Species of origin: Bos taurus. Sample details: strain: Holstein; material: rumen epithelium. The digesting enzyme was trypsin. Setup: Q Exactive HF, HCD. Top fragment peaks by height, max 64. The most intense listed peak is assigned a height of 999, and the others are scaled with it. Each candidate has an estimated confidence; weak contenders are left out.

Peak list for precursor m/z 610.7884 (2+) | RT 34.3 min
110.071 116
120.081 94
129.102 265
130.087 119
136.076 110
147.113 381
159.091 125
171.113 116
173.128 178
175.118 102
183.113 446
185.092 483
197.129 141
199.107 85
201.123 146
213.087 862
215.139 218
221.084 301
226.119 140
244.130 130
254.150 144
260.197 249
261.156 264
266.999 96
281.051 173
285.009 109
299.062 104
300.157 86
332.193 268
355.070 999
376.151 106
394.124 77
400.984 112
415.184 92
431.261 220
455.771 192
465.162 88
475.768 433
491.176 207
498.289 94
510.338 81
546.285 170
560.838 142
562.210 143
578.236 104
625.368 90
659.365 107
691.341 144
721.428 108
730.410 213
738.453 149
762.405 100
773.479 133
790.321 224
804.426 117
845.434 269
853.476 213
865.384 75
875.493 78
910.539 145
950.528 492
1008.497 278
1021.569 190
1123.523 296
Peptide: PDYDALDVANK [99%]
Calculated monoisotopic mass: 1219.5721 Da; Share of listed intensity explained: 43%; Cleavages seen: 10 of 10; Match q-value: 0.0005; Neutral mass: 1219.562 Da; Order not fixed by the main ion series: none
Interpreted peaks:
110.071 116 unknown
120.081 94 unknown
129.102 265 y1-H2O
130.087 119 y1-NH3
136.076 110 imm(Y)
147.113 381 y1
159.091 125 unknown
171.113 116 unknown
173.128 178 unknown
175.118 102 unknown
183.113 446 unknown
185.092 483 a2
197.129 141 unknown
199.107 85 unknown
201.123 146 unknown
213.087 862 b2
215.139 218 unknown
221.084 301 unknown
226.119 140 unknown
244.130 130 y2-NH3
254.150 144 unknown
260.197 249 unknown
261.156 264 y2
266.999 96 unknown
281.051 173 unknown
285.009 109 unknown
299.062 104 unknown
300.157 86 int. DAL
332.193 268 y3
355.070 999 unknown
376.151 106 b3
394.124 77 int. DYD
400.984 112 unknown
415.184 92 int. DALD
431.261 220 y4
455.771 192 unknown
465.162 88 int. DYDA
475.768 433 unknown
491.176 207 b4
498.289 94 unknown
510.338 81 unknown
546.285 170 y5
560.838 142 unknown
562.210 143 b5
578.236 104 unknown
625.368 90 unknown
659.365 107 y6
691.341 144 unknown
721.428 108 unknown
730.410 213 y7
738.453 149 unknown
762.405 100 unknown
773.479 133 unknown
790.321 224 b7
804.426 117 unknown
845.434 269 y8
853.476 213 unknown
865.384 75 unknown
875.493 78 unknown
910.539 145 unknown
950.528 492 unknown
1008.497 278 y9
1021.569 190 unknown
1123.523 296 y10